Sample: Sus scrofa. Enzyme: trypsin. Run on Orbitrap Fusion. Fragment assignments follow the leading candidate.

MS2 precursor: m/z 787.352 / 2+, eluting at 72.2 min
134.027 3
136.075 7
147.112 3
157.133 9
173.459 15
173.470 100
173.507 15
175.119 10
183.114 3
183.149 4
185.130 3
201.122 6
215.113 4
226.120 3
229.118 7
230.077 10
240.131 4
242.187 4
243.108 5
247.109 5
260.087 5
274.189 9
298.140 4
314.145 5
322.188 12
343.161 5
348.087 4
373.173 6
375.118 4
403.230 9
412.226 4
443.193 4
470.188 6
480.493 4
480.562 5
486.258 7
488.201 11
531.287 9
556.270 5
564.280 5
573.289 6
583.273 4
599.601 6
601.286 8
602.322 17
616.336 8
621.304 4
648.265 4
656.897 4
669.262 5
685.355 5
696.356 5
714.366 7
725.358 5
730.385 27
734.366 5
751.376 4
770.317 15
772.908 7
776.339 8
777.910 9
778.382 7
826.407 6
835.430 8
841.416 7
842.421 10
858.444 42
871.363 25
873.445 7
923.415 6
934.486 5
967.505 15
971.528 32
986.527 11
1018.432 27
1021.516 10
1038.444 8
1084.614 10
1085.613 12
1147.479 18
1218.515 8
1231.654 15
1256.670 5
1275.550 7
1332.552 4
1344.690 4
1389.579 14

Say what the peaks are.
157.133 [a2]; 175.119 [y1]; 185.130 [b2]; 322.188 [y2]; 556.270 [b7]; 669.262 [y5]; 770.317 [y6]; 871.363 [y7]; 1018.432 [y8]; 1147.479 [y9]; 1218.515 [y10]; 1275.550 [y11]; 1332.552 [y12]; 1389.579 [y13]

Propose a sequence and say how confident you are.
ALGGGAEFTTAC[Carboxymethyl]DFR
Estimated probability: 0.99
Likely interfering peptide: LDSGDLLQQAQEVR/2 at m/z 786.40, with 229.118 [b2]; 274.189 [y2]; 373.173 [b4]; 403.230 [y3]; 488.201 [b5]; 531.287 [y4]; 601.286 [b6]; 714.366 [b7]; 730.385 [y6]; 858.444 [y7]; 971.528 [y8]; 1084.614 [y9]; 1256.670 [y11]